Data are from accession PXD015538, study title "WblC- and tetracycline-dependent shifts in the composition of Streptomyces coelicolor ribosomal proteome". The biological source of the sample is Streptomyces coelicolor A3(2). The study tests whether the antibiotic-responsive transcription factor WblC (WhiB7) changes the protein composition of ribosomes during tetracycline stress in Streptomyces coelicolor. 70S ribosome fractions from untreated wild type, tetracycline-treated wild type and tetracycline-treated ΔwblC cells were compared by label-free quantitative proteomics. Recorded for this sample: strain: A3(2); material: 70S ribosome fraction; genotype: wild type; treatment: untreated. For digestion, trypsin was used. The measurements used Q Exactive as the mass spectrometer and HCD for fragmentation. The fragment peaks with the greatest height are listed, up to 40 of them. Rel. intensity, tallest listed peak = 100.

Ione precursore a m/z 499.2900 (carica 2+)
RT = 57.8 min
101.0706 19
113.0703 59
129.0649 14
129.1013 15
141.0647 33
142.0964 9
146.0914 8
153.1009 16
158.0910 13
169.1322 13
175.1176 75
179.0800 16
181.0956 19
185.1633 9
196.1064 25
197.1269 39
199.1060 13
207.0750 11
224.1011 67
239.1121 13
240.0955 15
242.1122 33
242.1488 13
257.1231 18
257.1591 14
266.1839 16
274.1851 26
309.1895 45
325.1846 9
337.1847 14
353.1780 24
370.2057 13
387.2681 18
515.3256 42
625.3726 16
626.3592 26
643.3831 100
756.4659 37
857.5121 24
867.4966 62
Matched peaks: 175.1176 (y1); 274.1851 (y2); 387.2681 (y3); 515.3256 (y4); 643.3831 (y5); 756.4659 (y6); 857.5121 (y7); 141.0647 (b1); 242.1122 (b2); 158.0910 (y1-17); 257.1591 (y2-17); 626.3592 (y5-17); 224.1011 (b2-18); 337.1847 (b3-18); 113.0703 (a1); 242.1488 (int. IQ); 257.1231 (int. QQ); 370.2057 (int. IQQ); 101.0706 (imm(Q))
First choice: [Carbamyl]-PTIQQLVR [90%]
PTMs: carbamylation on the N-terminus; Formula: C43H76N14O13; Calculated mass: 996.5716 Da; Intensity explained: 61%; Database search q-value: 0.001; From protein: Small ribosomal subunit protein uS12 (rpsL, P0A4A3); Position in protein: 2-9; Taxon: Streptomyces coelicolor; Measured neutral mass: 996.565 Da; Residues whose order the peaks leave open: none